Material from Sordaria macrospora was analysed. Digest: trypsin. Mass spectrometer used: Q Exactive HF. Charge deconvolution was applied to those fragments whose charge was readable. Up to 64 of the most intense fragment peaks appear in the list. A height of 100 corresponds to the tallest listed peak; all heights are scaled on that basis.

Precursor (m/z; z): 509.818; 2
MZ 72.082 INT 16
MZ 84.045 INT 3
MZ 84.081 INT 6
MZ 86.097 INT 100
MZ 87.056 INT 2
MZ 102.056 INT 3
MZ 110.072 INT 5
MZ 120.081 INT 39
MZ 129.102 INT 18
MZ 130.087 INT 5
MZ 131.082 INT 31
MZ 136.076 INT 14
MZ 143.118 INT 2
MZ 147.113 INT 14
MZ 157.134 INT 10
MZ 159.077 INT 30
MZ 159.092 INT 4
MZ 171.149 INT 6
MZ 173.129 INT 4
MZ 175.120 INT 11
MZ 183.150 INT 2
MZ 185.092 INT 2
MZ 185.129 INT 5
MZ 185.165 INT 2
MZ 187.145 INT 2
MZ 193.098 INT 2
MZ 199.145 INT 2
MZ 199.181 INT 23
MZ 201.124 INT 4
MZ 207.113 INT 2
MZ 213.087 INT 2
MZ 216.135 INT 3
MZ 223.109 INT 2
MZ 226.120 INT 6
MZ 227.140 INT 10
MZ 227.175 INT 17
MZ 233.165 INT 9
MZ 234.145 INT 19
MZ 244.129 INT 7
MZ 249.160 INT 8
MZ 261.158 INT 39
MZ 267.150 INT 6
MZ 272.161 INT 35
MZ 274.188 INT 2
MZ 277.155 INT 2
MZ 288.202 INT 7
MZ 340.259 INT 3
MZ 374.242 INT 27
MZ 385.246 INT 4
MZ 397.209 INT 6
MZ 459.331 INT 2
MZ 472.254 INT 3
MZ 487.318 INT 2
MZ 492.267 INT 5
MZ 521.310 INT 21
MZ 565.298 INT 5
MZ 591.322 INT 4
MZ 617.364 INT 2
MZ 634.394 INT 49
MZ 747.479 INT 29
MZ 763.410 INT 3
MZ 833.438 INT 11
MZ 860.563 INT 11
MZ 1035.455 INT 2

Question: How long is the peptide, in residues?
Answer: It has 9 residues.

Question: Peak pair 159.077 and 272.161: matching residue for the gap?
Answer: It works out to 113.084, which fits leucine or isoleucine (L/I) (residue mass 113.084).

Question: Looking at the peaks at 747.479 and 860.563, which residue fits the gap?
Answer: For a gap of 113.084, the match is leucine or isoleucine (L/I), with residue mass 113.084.

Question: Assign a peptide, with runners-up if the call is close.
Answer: SALILFLNK
ID confidence: confident

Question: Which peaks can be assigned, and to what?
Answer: 84.081 K-17 immonium | 86.097 L/I immonium | 87.056 N immonium | 120.081 F immonium | 129.102 y1-18 | 130.087 y1-17 | 131.082 a2 | 147.113 y1 | 157.134 internal-AL-28 | 159.077 b2 | 185.129 internal-AL | 199.181 internal-LI-28 | 227.175 internal-LI | 244.129 y2-17 | 261.158 y2 | 272.161 b3 | 340.259 internal-LIL | 374.242 y3 | 385.246 b4 | 521.310 y4 | 617.364 y5-17 | 634.394 y5 | 747.479 y6 | 860.563 y7

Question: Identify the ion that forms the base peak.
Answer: At m/z 86.097: L/I immonium, corresponding to the immonium ion of leucine or isoleucine.

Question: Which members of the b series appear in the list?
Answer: b2, b3 and b4.

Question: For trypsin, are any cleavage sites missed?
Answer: Count: 0.

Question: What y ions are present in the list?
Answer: y1, y2, y3, y4, y5, y6 and y7.